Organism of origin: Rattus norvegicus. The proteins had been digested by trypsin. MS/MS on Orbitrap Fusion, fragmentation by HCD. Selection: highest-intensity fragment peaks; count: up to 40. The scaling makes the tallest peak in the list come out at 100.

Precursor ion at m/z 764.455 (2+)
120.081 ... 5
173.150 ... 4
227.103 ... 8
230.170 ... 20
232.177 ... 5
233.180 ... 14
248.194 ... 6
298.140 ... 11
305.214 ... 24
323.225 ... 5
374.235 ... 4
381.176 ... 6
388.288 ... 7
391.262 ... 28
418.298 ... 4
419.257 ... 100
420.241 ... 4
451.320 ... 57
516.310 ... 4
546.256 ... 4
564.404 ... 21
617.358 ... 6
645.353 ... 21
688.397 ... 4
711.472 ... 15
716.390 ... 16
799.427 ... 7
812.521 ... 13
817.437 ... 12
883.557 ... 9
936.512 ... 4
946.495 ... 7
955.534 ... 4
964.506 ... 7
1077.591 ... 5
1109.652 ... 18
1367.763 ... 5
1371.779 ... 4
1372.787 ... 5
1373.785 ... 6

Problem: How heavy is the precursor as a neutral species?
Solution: Neutral mass = 2 × (m/z − 1.00728) = 1526.895 Da.

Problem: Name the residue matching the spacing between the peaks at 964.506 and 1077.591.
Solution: For a gap of 113.085, the match is leucine or isoleucine (L/I), with residue mass 113.084.

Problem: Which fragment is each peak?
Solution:
b1 419.257
y1 451.320
a1 391.262
whole tag 305.214
y2 564.404
b3 645.353
y7 1109.652
b4 716.390
y3 711.472
y4 812.521
b5 817.437
internal PEA 298.140
y5 883.557
internal PE 227.103
b5-18 799.427
b6-18 946.495
b6 964.506
a3 617.358
immonium F 120.081
b7 1077.591
internal PEATF 546.256
a4 688.397
a6 936.512
b2 516.310

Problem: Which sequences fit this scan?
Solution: [+304.2071]-NPEATFLK[+304.2071], 0.99

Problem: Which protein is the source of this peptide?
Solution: Capping protein inhibiting regulator of actin dynamics (Cracd, A0ABK0LCY4), residues 995 to 1002; the same sequence is also encoded elsewhere (other genes: 1).

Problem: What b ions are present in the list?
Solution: b1, b2, b3, b4, b5, b6 and b7.

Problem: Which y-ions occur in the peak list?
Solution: y1, y2, y3, y4, y5 and y7.

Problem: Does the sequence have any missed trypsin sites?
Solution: Missed cleavages: none.